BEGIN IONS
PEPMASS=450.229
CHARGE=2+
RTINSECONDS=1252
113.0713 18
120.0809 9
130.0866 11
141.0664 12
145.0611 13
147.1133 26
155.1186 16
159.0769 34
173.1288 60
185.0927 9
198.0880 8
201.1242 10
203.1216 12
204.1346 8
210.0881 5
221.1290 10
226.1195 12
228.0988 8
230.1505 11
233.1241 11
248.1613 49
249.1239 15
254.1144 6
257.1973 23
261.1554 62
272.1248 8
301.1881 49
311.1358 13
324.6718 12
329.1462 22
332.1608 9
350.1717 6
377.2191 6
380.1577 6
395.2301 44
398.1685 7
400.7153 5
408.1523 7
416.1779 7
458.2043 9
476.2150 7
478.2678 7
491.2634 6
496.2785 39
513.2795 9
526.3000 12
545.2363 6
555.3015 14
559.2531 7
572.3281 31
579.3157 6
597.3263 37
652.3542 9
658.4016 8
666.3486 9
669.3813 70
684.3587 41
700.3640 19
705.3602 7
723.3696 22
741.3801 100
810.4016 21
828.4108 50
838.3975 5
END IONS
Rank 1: ASGSTTFTK, probability 99%
PTMs: none
Elemental formula: C38H62N10O15
Calculated monoisotopic mass: 898.4396 Da
Bonds covered: 8 of 8
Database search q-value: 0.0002
Observed mass: 898.443 Da
Assignments:
ion	m/z
imm(F)	120.0809
y1-17	130.0866
b2-18	141.0664
internal-SG	145.0611
y1	147.1133
b2	159.0769
b3-18	198.0880
internal-TF-28	221.1290
y2-18	230.1505
y2	248.1613
internal-TF	249.1239
internal-TTF-18	332.1608
internal-TTF	350.1717
y3-18	377.2191
y3	395.2301
y4-18	478.2678
y4	496.2785
y5-18	579.3157
y5	597.3263
y6-18	666.3486
y6	684.3587
y7-18	723.3696
y7	741.3801
y8-18	810.4016
y8	828.4108

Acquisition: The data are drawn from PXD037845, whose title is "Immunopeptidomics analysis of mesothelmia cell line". The origin of the sample is Homo sapiens. Proteolytic digestion was not part of the sample preparation. The spectra were recorded on Orbitrap Fusion.